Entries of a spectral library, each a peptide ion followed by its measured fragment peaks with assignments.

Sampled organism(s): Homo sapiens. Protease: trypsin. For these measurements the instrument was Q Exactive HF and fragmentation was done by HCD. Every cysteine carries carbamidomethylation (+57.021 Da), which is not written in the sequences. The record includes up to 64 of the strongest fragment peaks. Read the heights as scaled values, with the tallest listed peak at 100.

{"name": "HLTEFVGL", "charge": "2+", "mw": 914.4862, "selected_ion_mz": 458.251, "mz_values": [104.088, 109.206, 110.072, 116.212, 120.062, 120.081, 123.471, 130.065, 132.081, 132.102, 133.951, 136.076, 143.118, 146.061, 156.077, 159.092, 168.760, 170.060, 173.129, 175.119, 188.071, 189.123, 205.097, 207.088, 223.156, 225.099, 236.830, 250.402, 251.150, 253.093, 276.135, 290.162, 304.204, 322.114, 333.975, 338.184, 340.009, 340.125, 378.166, 435.196, 439.172, 463.231, 481.240, 508.197, 524.246, 526.205, 600.314, 610.295, 621.280, 628.308, 633.484, 639.289], "intensity_values": [2, 2, 28, 2, 2, 31, 2, 9, 4, 31, 2, 4, 28, 11, 2, 33, 2, 3, 10, 2, 100, 28, 29, 3, 13, 4, 2, 2, 26, 3, 5, 4, 2, 2, 3, 2, 2, 4, 2, 2, 3, 3, 12, 5, 3, 3, 4, 2, 3, 17, 2, 3], "ion": ["", "", "imm. H", "", "", "imm. F", "", "", "", "y(1)", "", "", "", "", "", "", "", "", "", "", "", "y(2)", "", "", "a(2)", "", "", "", "b(2)", "", "", "", "", "", "", "", "", "", "TEF internal", "", "", "b(4)-H2O", "b(4)", "", "", "", "a(5)", "b(5)-H2O", "", "b(5)", "", ""]}
Conf.: almost certain, 98%

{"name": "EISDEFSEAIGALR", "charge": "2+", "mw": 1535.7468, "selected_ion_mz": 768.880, "mz_values": [102.056, 120.081, 129.066, 130.050, 136.076, 157.061, 159.092, 170.118, 171.077, 175.072, 175.119, 179.049, 185.056, 197.129, 201.124, 203.066, 211.168, 215.139, 217.082, 225.124, 243.134, 245.077, 249.124, 271.177, 277.119, 284.162, 288.119, 288.203, 294.145, 304.211, 312.155, 314.098, 325.186, 330.167, 332.109, 346.141, 359.241, 363.167, 385.081, 392.147, 403.092, 409.172, 416.262, 417.198, 427.183, 435.188, 445.194, 461.152, 479.177, 522.167, 529.347, 550.161, 556.226, 600.383, 671.319, 729.426, 748.430, 816.458, 963.527, 1074.558, 1092.568, 1207.598, 1276.613, 1294.628], "intensity_values": [10, 16, 9, 2, 10, 3, 2, 5, 2, 5, 20, 2, 2, 35, 3, 27, 6, 100, 3, 18, 15, 15, 2, 2, 6, 2, 2, 10, 2, 2, 13, 6, 2, 2, 27, 2, 3, 6, 8, 5, 13, 9, 47, 2, 13, 2, 2, 3, 3, 5, 21, 8, 9, 36, 2, 25, 3, 69, 58, 3, 21, 10, 2, 54], "ion": ["a(1)", "imm. F", "GA internal", "", "", "", "", "", "", "SD-CO internal", "y(1)", "", "SD-H2O internal", "", "IS internal", "SD internal", "", "a(2)", "SE internal", "b(2)-H2O", "b(2)", "DE internal", "EF-CO internal", "y(2)-NH3", "EF internal", "", "SEA internal", "y(2)", "", "", "b(3)-H2O", "SDE-H2O internal", "", "b(3)", "SDE internal", "", "y(3)", "", "", "DEF internal", "", "", "y(4)", "a(4)", "b(4)-H2O", "FSEA internal", "b(4)", "", "SDEF internal", "", "y(5)", "", "b(5)-H2O", "y(6)", "", "y(7)", "", "y(8)", "y(9)", "y(10)-H2O", "y(10)", "y(11)", "y(12)-H2O", "y(12)"]}
Conf.: almost certain, 99%

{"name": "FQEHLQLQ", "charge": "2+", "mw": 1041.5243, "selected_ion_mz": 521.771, "mz_values": [101.071, 102.056, 110.072, 120.081, 129.102, 130.050, 136.076, 147.076, 147.113, 155.081, 157.134, 158.092, 165.102, 173.092, 173.128, 175.119, 185.092, 185.128, 197.129, 210.770, 213.087, 231.113, 242.150, 243.134, 244.166, 249.099, 251.150, 257.161, 260.160, 267.109, 276.134, 299.062, 301.060, 330.181, 336.677, 370.706, 378.141, 379.209, 380.193, 416.262, 478.278, 490.244, 504.293, 505.276, 508.251, 514.241, 515.331, 516.333, 517.273, 542.236, 619.285, 627.325, 628.411, 629.418, 630.358, 636.308, 655.320, 672.345, 743.443, 744.441, 758.415, 783.379, 841.496, 857.483], "intensity_values": [18, 12, 32, 100, 6, 68, 27, 83, 7, 5, 18, 7, 18, 8, 4, 34, 6, 13, 8, 10, 15, 7, 10, 8, 6, 7, 7, 12, 20, 11, 5, 6, 6, 3, 6, 3, 8, 7, 8, 8, 6, 6, 10, 14, 11, 6, 7, 9, 7, 17, 6, 11, 5, 15, 11, 4, 24, 5, 6, 14, 6, 26, 6, 10], "ion": ["imm. Q", "imm. E", "imm. H", "imm. F", "", "y(1)-NH3", "", "y(1)", "", "", "", "", "", "", "", "", "", "", "", "", "", "", "y(2)-H2O", "y(2)-NH3", "", "EH-H2O internal", "HL internal", "", "y(2)", "EH internal", "b(2)", "", "", "", "", "", "", "HLQ internal", "EHL internal", "", "", "", "", "", "QEHL internal", "a(4)", "", "", "", "b(4)", "", "a(5)", "", "", "", "", "b(5)", "", "", "", "", "b(6)", "", ""]}
Conf.: almost certain, 98%

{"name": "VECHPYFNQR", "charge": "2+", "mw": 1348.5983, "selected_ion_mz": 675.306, "mz_values": [101.168, 110.072, 133.043, 143.991, 157.674, 158.964, 166.062, 167.093, 175.119, 201.123, 211.208, 221.167, 253.076, 268.142, 270.102, 281.069, 298.097, 298.972, 304.217, 321.155, 385.740, 389.149, 400.193, 481.237, 498.213, 526.207, 564.288, 727.356, 782.931, 824.405, 961.460], "intensity_values": [3, 53, 15, 3, 3, 3, 3, 4, 6, 7, 9, 3, 3, 4, 7, 4, 19, 4, 4, 5, 3, 4, 3, 5, 16, 5, 5, 13, 4, 100, 6], "ion": ["", "imm. H", "imm. C(cam)", "", "", "", "", "", "y(1)", "a(2)", "", "", "", "", "CH-CO internal", "", "CH internal", "", "", "", "", "b(3)", "y(3)-NH3", "y(7) 2+", "a(4)", "b(4)", "y(4)", "y(5)", "", "y(6)", "y(7)"]}
Conf.: almost certain, 99%

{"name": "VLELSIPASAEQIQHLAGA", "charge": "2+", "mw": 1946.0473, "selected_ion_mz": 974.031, "mz_values": [110.072, 120.081, 136.076, 147.076, 155.081, 173.128, 185.165, 197.129, 201.123, 213.160, 214.155, 215.139, 225.123, 242.150, 243.134, 251.150, 281.222, 282.181, 294.145, 296.197, 300.192, 304.210, 312.155, 314.207, 330.166, 342.202, 356.218, 379.209, 395.266, 407.230, 411.224, 413.278, 425.239, 427.292, 429.234, 443.249, 455.287, 468.256, 479.287, 496.314, 514.324, 524.309, 538.322, 542.319, 584.267, 595.304, 637.390, 697.351, 709.400, 825.410, 918.481, 934.475, 944.454, 952.464, 962.467, 1047.553, 1075.556, 1124.567, 1125.586, 1146.594, 1203.602, 1275.649, 1292.660, 1405.734], "intensity_values": [7, 18, 14, 5, 13, 7, 47, 15, 13, 97, 6, 14, 7, 15, 69, 6, 5, 88, 16, 17, 8, 6, 28, 5, 5, 70, 16, 14, 67, 5, 62, 5, 45, 5, 15, 6, 19, 16, 5, 8, 14, 78, 6, 20, 24, 8, 5, 22, 6, 22, 5, 6, 5, 8, 34, 5, 55, 5, 4, 45, 6, 5, 100, 7], "ion": ["imm. H", "", "", "y(2)", "", "", "a(2)", "", "", "b(2)", "", "", "", "LAG internal", "", "", "", "IPA internal", "", "", "", "", "ELS-H2O internal", "a(3)", "ELS internal", "b(3)", "LEL internal", "IQH internal", "", "", "", "", "", "a(4)", "", "LELS internal", "b(4)", "y(5)", "", "", "a(5)", "b(5)-H2O", "", "b(5)", "PASAEQ internal", "", "b(6)-H2O", "", "y(7)", "", "", "", "", "", "", "", "", "y(11)", "", "", "", "", "y(13)", "y(14)"]}
Conf.: almost certain, 99%

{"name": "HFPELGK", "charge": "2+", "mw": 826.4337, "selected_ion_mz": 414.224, "mz_values": [102.056, 106.050, 110.072, 120.081, 129.102, 130.086, 136.076, 138.066, 141.102, 143.118, 145.061, 147.113, 153.133, 155.082, 158.093, 173.129, 175.119, 183.150, 185.165, 186.124, 199.108, 201.124, 204.134, 212.118, 212.693, 213.160, 217.098, 227.103, 229.119, 238.119, 244.166, 245.128, 251.150, 257.140, 260.197, 262.151, 268.141, 285.134, 317.218, 319.653, 327.153, 335.666, 340.187, 375.187, 375.684, 383.700, 384.695, 387.685, 396.198, 404.710, 417.245, 428.251, 454.224, 488.309, 511.230, 513.317, 541.281, 543.314, 567.308, 571.353, 609.299, 614.363, 627.385, 690.382], "intensity_values": [3, 3, 35, 19, 13, 9, 5, 2, 3, 1, 1, 12, 3, 2, 3, 3, 10, 3, 6, 3, 2, 3, 8, 5, 1, 2, 2, 9, 2, 4, 1, 2, 2, 21, 3, 3, 3, 19, 10, 4, 2, 1, 4, 6, 3, 100, 11, 2, 22, 10, 1, 1, 2, 1, 4, 4, 4, 11, 2, 2, 4, 4, 3, 4], "ion": ["imm. E", "", "imm. H", "imm. F", "y(1)-H2O", "y(1)-NH3", "", "", "", "", "", "y(1)", "", "", "", "", "", "", "", "y(2)-H2O", "", "", "y(2)", "", "", "", "", "", "", "", "", "", "", "a(2)", "", "", "", "b(2)", "y(3)", "", "", "", "PEL internal", "", "", "", "", "", "", "", "", "y(4)-H2O", "", "", "b(4)", "", "", "y(5)", "", "", "", "", "", "y(6)"]}
Conf.: almost certain, 98%